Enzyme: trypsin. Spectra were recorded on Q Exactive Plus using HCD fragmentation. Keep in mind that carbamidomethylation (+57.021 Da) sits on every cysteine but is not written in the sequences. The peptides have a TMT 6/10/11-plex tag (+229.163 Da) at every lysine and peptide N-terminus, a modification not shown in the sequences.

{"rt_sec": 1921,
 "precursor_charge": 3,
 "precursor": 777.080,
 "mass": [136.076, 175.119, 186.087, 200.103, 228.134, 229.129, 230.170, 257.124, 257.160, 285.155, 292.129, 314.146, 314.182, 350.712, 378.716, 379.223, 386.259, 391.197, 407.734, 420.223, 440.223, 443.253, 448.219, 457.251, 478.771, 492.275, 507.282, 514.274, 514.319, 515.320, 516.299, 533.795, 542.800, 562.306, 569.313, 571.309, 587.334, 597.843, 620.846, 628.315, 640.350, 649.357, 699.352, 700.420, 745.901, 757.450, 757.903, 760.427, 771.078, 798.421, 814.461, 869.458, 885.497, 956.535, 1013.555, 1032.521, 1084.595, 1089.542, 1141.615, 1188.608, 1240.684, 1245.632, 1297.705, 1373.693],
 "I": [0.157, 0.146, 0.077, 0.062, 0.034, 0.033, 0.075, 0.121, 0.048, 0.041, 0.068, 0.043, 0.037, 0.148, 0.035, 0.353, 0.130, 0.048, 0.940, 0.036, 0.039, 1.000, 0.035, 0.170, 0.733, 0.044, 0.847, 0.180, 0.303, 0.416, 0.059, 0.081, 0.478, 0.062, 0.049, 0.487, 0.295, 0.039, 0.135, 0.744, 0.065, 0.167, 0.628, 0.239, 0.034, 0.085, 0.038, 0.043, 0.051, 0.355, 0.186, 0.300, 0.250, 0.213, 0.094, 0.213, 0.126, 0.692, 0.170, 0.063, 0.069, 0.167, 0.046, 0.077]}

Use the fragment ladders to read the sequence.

Neutral precursor mass: 2328.218 Da, from m/z 777.080 at charge 3+.

y ions, from the C-terminus, starting at water plus a proton (19.018):
y1 175.119: +156.101 = R
y(n) 457.251: +282.132 = an unresolved gap
y(n) 514.274: +57.023 = G
y(n) 628.315: +114.041 = tentatively N, or G + G
y(n) 699.352: +71.037 = A
y(n) 798.421: +99.069 = V
y(n) 869.458: +71.037 = A
y(n) 1032.521: +163.063 = Y
y(n) 1089.542: +57.021 = G
y(n) 1188.608: +99.066 = V
y(n) 1245.632: +57.024 = G
y(n) 1373.693: +128.061 = possibly Q, or A + G
Last y -> MH+ (whole peptide): 955.53 = an unresolved gap

b series, N-terminal residue first, counted from a proton (1.007):
b(n) 516.299: +515.292 = an unresolved gap
b(n) 587.334: +71.035 = A
b(n) 700.420: +113.086 = L/I
b(n) 814.461: +114.041 = tentatively N, or G + G
b(n) 885.497: +71.036 = A
b(n) 956.535: +71.038 = A
b(n) 1013.555: +57.020 = G
b(n) 1084.595: +71.040 = A
b(n) 1141.615: +57.020 = G
b(n) 1240.684: +99.069 = V
b(n) 1297.705: +57.021 = G

Combined: <gap 515.292>AL<gap 114.041>AAGAGVGYAVA<gap 114.041>G<gap 282.132>R. These steps give only the mass of each gap. Leu and Ile weigh the same, so both are written L.

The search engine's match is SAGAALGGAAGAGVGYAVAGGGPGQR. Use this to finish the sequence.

- [+229.1629]-SAGA: calculated 515.291, observed 515.292
- GG: calculated 114.043, observed 114.041
- GG: calculated 114.043, observed 114.041
- PGQ: calculated 282.133, observed 282.132
Whole peptide: calculated 2328.214 Da, measured 2328.218.

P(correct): 99%
What each peak is: 136.076 is Imm-Y; 175.119 is y1; 186.087 is int. GQ; 200.103 is int. AGA; 228.134 is int. LGG; 229.129 is y4++; 230.170 is whole tag; 257.124 is int. GGAA; 285.155 is int. GAGV; 292.129 is int. GYA; 391.197 is y9-NH3++; 440.223 is y4-NH3; 457.251 is y4; 514.274 is y5; 516.299 is b4; 587.334 is b5; 628.315 is y7; 699.352 is y8; 700.420 is b6; 771.078 is p-H2O+++; 798.421 is y9; 814.461 is b8; 869.458 is y10; 885.497 is b9; 956.535 is b10; 1013.555 is b11; 1032.521 is y11; 1084.595 is b12; 1089.542 is y12; 1141.615 is b13; 1188.608 is y13; 1240.684 is b14; 1245.632 is y14; 1297.705 is b15; 1373.693 is y16